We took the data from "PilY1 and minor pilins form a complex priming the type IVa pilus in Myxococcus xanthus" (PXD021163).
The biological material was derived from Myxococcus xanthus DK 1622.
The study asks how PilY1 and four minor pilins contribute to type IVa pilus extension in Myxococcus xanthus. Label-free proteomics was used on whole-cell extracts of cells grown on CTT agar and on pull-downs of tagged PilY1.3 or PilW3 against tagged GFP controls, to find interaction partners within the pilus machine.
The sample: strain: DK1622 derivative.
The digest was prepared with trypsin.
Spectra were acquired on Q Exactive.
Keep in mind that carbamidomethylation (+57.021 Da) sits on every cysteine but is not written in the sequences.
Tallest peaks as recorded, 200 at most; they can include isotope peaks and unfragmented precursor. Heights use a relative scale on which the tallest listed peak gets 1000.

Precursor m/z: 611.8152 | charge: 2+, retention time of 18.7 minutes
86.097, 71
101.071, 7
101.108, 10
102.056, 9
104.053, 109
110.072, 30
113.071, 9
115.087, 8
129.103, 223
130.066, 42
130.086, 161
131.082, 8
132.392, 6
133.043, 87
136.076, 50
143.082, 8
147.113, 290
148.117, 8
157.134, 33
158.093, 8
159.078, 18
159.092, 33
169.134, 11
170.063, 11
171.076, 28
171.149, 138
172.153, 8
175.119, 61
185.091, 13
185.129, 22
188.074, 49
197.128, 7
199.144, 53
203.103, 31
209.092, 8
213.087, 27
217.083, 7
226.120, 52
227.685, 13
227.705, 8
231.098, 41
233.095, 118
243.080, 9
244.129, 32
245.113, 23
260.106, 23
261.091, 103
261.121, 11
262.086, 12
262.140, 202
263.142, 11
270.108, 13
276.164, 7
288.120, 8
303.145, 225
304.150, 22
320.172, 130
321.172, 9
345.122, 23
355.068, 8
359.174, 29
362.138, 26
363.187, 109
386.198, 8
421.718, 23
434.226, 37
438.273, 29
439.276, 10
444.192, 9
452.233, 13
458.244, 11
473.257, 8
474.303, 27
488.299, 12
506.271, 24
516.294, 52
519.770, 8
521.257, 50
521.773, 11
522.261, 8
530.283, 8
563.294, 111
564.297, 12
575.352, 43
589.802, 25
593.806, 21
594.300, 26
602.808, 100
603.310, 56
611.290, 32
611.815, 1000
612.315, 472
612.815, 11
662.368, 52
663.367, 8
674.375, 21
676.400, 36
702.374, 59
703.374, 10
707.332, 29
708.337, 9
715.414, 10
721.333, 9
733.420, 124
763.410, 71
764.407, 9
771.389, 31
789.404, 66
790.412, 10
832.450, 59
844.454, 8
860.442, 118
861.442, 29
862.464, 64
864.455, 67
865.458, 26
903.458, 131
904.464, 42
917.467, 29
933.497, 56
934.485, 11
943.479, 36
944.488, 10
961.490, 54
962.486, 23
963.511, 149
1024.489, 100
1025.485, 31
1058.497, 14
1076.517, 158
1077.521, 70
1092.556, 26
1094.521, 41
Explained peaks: y1 (147.113), y2 (262.140), y3 (363.187), y4 (434.226), y5 (521.257), y6 (707.332), y8 (903.458), y8++ (452.233), y9++ (530.283), b2 (320.172), b4 (516.294), b5 (702.374), b6 (789.404), b7 (860.442), b8 (961.490), b9 (1076.517), y1-H2O (129.103), y1-NH3 (130.086), y2-H2O (244.129), y2-NH3 (245.113), y9-NH3++ (521.773), b2-NH3 (303.145), b6-H2O (771.389), b6-H2O++ (386.198), b7-H2O++ (421.718), b8-H2O (943.479), b9-H2O (1058.497), a4 (488.299), a5 (674.375), a7 (832.450), a8 (933.497), prec-H2O++ (602.808), prec++ (611.815), int SA-CO (131.082), int SA (159.078), int PV-CO (169.134), int PV (197.128), int TD (217.083), int ATD-H2O (270.108), int ATD (288.120), Imm-K (101.108), Imm-Y (136.076), Imm-W (159.092), y1 isotope (148.117), y2 isotope (263.142), b2-NH3 isotope (304.150), b2 isotope (321.172), y5 isotope (522.261), prec-H2O++ isotope (603.310), prec++ isotope (612.315), prec++ 2nd isotope (612.815), b5 isotope (703.374), y6 isotope (708.337), b6 isotope (790.412), b7 isotope (861.442), y8 isotope (904.464), b8-H2O isotope (944.488), b8 isotope (962.486), b9 isotope (1077.521)
Proposed sequence: YRPVWSATDK
P(correct): 99%
Modified residues: none | Molecular formula: C56H83N15O16 | Error: +1.3 ppm | Bond coverage: 8 of 9 | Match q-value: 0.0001 | Taxon: Myxococcus xanthus